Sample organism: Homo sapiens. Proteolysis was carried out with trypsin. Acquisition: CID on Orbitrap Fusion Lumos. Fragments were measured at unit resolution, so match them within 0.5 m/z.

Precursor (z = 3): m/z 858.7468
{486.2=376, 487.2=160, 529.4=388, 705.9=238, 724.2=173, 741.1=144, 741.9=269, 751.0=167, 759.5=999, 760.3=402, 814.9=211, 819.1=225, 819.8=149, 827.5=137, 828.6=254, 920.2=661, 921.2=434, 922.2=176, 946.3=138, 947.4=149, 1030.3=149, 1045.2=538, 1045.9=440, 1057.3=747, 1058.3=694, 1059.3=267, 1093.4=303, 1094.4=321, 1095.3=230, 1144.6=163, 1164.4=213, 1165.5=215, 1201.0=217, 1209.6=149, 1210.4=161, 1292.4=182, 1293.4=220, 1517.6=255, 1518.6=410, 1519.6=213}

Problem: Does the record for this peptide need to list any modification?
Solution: Yes, list a TMT 6/10/11-plex tag on the N-terminus, carbamidomethylation on C1, carbamidomethylation on C3 and carbamidomethylation on C13.

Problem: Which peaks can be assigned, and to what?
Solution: y(13)++ 759.5 | b(7)+ 1057.3 | b(6)+ 920.2 | b(16)++ 1045.2 | b(6)+ iso1 921.2 | b(7)++ 529.4 | y(4)+ 486.2 | b(17)++ 1094.4 | y(9)+ 1093.4 | y(13)+ 1517.6 | b(10)++ 705.9 | b(19)++ 1201.0 | y(10)+ 1164.4 | b(12)++ 814.9 | y(11)+ 1292.4 | b(4)+ 724.2 | y(4)+ iso1 487.2 | b(11)++ 741.1 | y(8)+ 946.3

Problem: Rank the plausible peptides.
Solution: {"[+229.1629]-C[+57.0215]SC[+57.0215]SPVHPQQAFC[+57.0215]NADVVIR": "very high"}

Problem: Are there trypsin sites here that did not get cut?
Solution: Missed cleavages: none.